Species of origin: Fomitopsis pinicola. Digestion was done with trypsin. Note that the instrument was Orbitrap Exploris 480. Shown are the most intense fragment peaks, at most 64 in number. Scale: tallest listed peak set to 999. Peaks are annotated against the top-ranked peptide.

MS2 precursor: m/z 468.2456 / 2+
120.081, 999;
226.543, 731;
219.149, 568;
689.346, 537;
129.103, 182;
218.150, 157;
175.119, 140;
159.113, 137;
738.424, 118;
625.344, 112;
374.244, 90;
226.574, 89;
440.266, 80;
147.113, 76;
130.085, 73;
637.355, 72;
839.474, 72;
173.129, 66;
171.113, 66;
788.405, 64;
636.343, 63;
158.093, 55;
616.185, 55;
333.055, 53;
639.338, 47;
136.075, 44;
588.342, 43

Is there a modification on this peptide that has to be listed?
No, there is none to report.

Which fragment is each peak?
y1 +K 147.113; y2 +A 218.150; y4 +GV 374.244; y7 +GEE 689.346; y8 +V 788.405; y1-H2O 129.103; y1-NH3 130.085; a2 219.149; int(VA) 171.113; imm F 120.081

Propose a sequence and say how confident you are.
1. FVGEEGVAK, 0.99